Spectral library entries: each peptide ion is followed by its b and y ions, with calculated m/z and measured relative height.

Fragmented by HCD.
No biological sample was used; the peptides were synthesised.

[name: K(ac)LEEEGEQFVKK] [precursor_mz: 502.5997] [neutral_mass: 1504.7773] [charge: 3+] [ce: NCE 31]
#peak_mz;Abund;label
147.113;0.67;y_1
275.208;0.54;y_2
284.197;0.60;b_2
374.276;0.26;y_3
413.239;0.33;b_3
418.237;0.33;y_7++
482.759;0.10;y_8++
521.345;0.64;y_4
542.282;0.51;b_4
547.280;0.27;y_9++
611.801;1.00;y_10++
649.403;0.48;y_5
668.343;0.75;y_11++
671.325;0.12;b_5
728.346;0.31;b_6
778.446;0.07;y_6
835.467;0.46;y_7
857.389;0.08;b_7
964.510;0.26;y_8
1093.552;0.11;y_9
//

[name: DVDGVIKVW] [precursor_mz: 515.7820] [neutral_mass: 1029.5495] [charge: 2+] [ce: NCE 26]
#peak_mz;Abund;label
205.097;1.00;y_1
215.103;0.32;b_2
304.166;0.06;y_2
330.130;0.07;b_3
387.151;0.10;b_4
408.734;0.01;y_7++
413.737;0.01;b_8++
432.261;0.09;y_3
486.219;0.09;b_5
545.345;0.27;y_4
599.304;0.03;b_6
644.413;0.04;y_5
701.434;0.15;y_6
816.461;0.56;y_7
//

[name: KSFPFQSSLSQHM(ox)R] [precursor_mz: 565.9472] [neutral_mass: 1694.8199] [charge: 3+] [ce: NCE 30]
#peak_mz;Abund;label
175.119;0.34;y_1
216.134;0.07;b_2
322.154;0.11;y_2
337.656;0.14;y_5++
363.203;0.16;b_3
368.195;0.20;b_6++
394.198;0.07;y_6++
437.714;0.09;y_7++
459.213;0.20;y_3
460.255;0.05;b_4
481.230;0.07;y_8++
587.272;0.18;y_4
607.324;0.16;b_5
618.793;0.11;y_10++
667.320;1.00;y_11++
674.304;0.52;y_5
735.382;0.11;b_6
740.854;0.36;y_12++
784.370;0.39;y_13++
787.388;0.18;y_6
874.420;0.14;y_7
909.446;0.14;b_8
961.452;0.23;y_8
1089.511;0.09;y_9
//

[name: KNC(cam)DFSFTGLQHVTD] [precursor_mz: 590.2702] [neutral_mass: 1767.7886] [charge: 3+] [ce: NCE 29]
#peak_mz;Abund;label
134.045;0.87;y_1
235.092;0.63;y_2
334.161;0.05;y_3
356.685;0.08;y_6++
376.655;0.18;b_6++
385.196;0.13;y_7++
403.176;0.05;b_3
435.719;0.24;y_8++
471.220;0.31;y_4
500.713;0.21;b_8++
509.254;0.06;y_9++
518.203;0.44;b_4
599.278;0.29;y_5
665.271;0.32;b_5
712.362;0.23;y_6
718.325;0.19;b_12++
752.303;0.77;b_6
767.859;0.19;b_13++
769.384;1.00;y_7
818.383;0.18;b_14++
870.432;0.53;y_8
899.372;0.52;b_7
1017.500;0.08;y_9
1057.441;0.15;b_9
//

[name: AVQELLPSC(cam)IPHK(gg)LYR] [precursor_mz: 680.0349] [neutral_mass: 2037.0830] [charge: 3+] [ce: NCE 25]
#peak_mz;Abund;label
171.113;0.06;b_2
175.119;0.02;y_1
299.171;0.08;b_3
428.214;0.11;b_4
451.266;0.01;y_3
464.262;0.03;y_6++
541.298;0.11;b_5
600.819;0.02;y_8++
644.335;0.04;y_9++
654.382;0.05;b_6
692.861;1.00;y_10++
749.403;0.34;y_11++
805.945;0.13;y_12++
830.463;0.01;y_5
870.467;0.14;y_13++
927.516;0.14;y_6
934.496;0.06;y_14++
1040.600;0.03;y_7
1384.715;0.04;y_10
//

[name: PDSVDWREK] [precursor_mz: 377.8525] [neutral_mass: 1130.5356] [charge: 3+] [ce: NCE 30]
#peak_mz;Abund;label
147.113;0.53;y_1
213.087;0.37;b_2
276.155;0.04;y_2
300.119;0.30;b_3
309.672;1.00;y_4++
367.185;0.15;y_5++
399.187;0.04;b_4
416.719;0.24;y_6++
432.257;0.30;y_3
460.235;0.29;y_7++
493.222;0.04;b_8++
514.214;0.18;b_5
517.749;0.33;y_8++
618.336;0.79;y_4
733.363;0.90;y_5
832.431;0.15;y_6
//

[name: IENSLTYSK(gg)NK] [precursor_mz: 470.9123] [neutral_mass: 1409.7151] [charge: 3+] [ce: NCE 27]
#peak_mz;Abund;label
147.113;0.13;y_1
243.134;0.27;b_2
261.156;0.21;y_2
295.666;0.05;y_4++
357.177;0.11;b_3
377.198;0.23;y_5++
444.209;0.35;b_4
503.294;0.28;y_3
557.293;0.09;b_5
575.791;0.08;b_9++
584.801;0.05;y_9++
590.326;1.00;y_4
649.323;0.12;y_10++
658.341;0.09;b_6
753.389;0.86;y_5
854.437;0.58;y_6
967.521;0.06;y_7
//

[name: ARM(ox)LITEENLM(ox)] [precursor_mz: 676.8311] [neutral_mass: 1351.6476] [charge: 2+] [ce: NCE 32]
#peak_mz;Abund;label
166.053;1.00;y_1
279.137;0.47;y_2
488.265;0.08;b_4
537.766;0.05;b_9++
594.308;0.08;b_10++
601.349;0.40;b_5
702.397;0.11;b_6
831.439;0.19;b_7
960.482;0.55;b_8
1074.525;0.45;b_9
1187.609;0.20;b_10
//